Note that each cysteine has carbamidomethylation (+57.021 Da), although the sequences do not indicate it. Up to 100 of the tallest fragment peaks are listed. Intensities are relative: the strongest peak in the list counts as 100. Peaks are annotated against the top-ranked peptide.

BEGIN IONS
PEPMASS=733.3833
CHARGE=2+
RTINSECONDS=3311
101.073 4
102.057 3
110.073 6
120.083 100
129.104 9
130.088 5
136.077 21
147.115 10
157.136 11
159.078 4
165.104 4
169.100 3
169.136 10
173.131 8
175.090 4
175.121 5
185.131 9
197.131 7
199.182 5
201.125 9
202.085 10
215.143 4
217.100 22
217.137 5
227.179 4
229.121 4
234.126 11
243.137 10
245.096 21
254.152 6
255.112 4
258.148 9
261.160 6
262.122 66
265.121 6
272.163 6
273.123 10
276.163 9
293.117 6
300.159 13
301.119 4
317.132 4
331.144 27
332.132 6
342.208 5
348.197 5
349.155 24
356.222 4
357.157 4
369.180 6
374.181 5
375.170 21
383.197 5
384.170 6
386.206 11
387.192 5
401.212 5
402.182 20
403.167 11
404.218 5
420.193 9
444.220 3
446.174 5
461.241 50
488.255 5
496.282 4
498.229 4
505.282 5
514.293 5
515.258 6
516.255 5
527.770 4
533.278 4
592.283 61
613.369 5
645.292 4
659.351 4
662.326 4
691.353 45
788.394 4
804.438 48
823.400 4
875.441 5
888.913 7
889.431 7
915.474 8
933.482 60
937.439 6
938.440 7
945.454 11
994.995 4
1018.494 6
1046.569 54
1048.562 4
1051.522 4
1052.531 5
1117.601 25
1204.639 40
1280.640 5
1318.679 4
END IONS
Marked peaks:
| m/z | ion |
|---|---|
| 101.073 | imm Q |
| 102.057 | imm E |
| 120.083 | imm F |
| 129.104 | y1-H2O |
| 130.088 | y1-NH3 |
| 147.115 | y1 |
| 157.136 | int(AL-CO) |
| 159.078 | int(SA) |
| 185.131 | int(AL) |
| 202.085 | int(NS) |
| 215.143 | int(LE-CO) |
| 234.126 | a2 |
| 243.137 | int(LE) |
| 245.096 | b2-NH3 |
| 254.152 | int(SAL-H2O) |
| 255.112 | int(NSA-H2O) |
| 258.148 | y2-H2O |
| 262.122 | b2 |
| 272.163 | int(SAL) |
| 273.123 | int(NSA) |
| 317.132 | int(MGQ) |
| 331.144 | b3-H2O |
| 332.132 | b3-NH3 |
| 342.208 | int(ELV) |
| 349.155 | b3 |
| 356.222 | int(LEL) |
| 386.206 | y3-H2O |
| 387.192 | y3-NH3 |
| 402.182 | b4-H2O |
| 403.167 | b4-NH3 |
| 404.218 | y3 |
| 420.193 | b4 |
| 446.174 | int(MGQE) |
| 461.241 | y4 |
| 505.282 | a5 |
| 516.255 | b5-NH3 |
| 533.278 | b5 |
| 592.283 | y5 |
| 645.292 | b6-NH3 |
| 662.326 | b6 |
| 691.353 | y6 |
| 804.438 | y7 |
| 915.474 | y8-H2O |
| 933.482 | y8 |
| 1046.569 | y9 |
| 1117.601 | y10 |
| 1204.639 | y11 |
| 1318.679 | y12 |
Sequence: FNSALELVMGQEK (0.99)
PTMs: none
Molecular formula: C64H104N16O21S
Calculated monoisotopic mass: 1464.7283 Da
Error: +16.2 ppm
Cleavages seen: 11 of 12
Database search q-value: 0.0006
Taxon: Carnobacterium maltaromaticum
Observed mass: 1464.752 Da
Peptide ends: one end was not made by the enzyme
Order not fixed by the main ion series: Q11-E12

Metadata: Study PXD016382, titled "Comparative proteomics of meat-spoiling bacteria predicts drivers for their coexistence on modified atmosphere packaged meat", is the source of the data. The sample: material: bacterial cells; medium: meat simulation medium; time: exponential growth phase. The proteins underwent trypsin digestion. The measurements used Q Exactive HF-X as the mass spectrometer and HCD for fragmentation.